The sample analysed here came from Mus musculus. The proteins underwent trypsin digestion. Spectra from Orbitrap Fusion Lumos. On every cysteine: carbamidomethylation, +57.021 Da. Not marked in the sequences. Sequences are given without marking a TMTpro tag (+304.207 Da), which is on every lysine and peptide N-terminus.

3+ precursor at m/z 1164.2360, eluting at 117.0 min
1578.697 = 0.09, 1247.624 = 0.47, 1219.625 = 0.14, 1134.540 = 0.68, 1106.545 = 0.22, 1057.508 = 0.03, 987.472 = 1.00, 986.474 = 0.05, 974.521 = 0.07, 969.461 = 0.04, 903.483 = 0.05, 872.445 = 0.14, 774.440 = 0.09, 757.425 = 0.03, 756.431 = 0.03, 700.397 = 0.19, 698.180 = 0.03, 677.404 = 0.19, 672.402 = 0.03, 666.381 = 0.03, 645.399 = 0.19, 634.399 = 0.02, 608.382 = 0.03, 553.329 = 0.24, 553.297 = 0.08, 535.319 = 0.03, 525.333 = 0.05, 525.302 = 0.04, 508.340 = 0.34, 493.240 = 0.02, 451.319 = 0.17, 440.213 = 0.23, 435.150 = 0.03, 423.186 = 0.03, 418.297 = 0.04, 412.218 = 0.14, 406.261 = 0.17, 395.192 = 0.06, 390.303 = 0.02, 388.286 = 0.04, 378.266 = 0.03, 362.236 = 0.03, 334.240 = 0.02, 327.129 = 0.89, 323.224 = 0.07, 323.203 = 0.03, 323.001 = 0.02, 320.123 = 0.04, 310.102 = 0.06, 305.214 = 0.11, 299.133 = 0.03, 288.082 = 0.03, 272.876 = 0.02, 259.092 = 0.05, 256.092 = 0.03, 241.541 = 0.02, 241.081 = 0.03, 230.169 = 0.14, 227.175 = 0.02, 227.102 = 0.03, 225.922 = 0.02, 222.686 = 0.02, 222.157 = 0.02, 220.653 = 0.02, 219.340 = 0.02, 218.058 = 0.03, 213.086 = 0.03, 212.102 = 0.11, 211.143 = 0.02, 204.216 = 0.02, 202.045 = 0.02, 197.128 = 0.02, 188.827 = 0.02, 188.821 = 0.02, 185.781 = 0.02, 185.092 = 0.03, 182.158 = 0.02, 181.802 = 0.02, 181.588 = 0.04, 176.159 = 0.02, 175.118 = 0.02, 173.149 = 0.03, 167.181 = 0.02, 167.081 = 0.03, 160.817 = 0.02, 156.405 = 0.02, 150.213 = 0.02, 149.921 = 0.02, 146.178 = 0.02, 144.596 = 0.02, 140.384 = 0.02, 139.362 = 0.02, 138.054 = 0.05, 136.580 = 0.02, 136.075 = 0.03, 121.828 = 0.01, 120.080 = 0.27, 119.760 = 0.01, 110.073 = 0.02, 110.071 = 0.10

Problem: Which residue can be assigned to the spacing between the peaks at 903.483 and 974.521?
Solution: gap=71.038; residue=alanine (A); residue mass=71.037

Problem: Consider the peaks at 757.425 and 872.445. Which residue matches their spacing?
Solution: A gap of 115.020 fits aspartate (D), residue mass 115.027.

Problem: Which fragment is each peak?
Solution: 987.472 b6; 327.129 int(PND); 1134.540 b7; 1247.624 b8; 508.340 y2; 120.080 Imm-F; 553.329 b2; 440.213 int(IPND); 1106.545 a7; 700.397 b3; 645.399 y3; 451.319 y1; 406.261 b1; 1219.625 a8; 872.445 b5; 212.102 int(PN); 305.214 intact tag; 110.071 Imm-H; 774.440 y4; 1578.697 y11; 553.297 int(PNDIL); 974.521 y6; 259.092 int(EE); 525.333 a2; 903.483 y5; 320.123 int(FGD); 969.461 b6-H2O; 535.319 b2-H2O; 435.150 int(FGDD); 323.203 y3²⁺; 672.402 a3; 378.266 a1; 757.425 b4; 241.081 int(EE-H2O); 288.082 int(GDD); 218.058 int(GC); 756.431 y4-H2O; 666.381 int(PNDILI); 211.143 int(IP); 227.175 int(IL)

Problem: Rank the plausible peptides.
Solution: TFFGDDFIPNDILIGCEEEAEEHGK
Chance of being right: 99%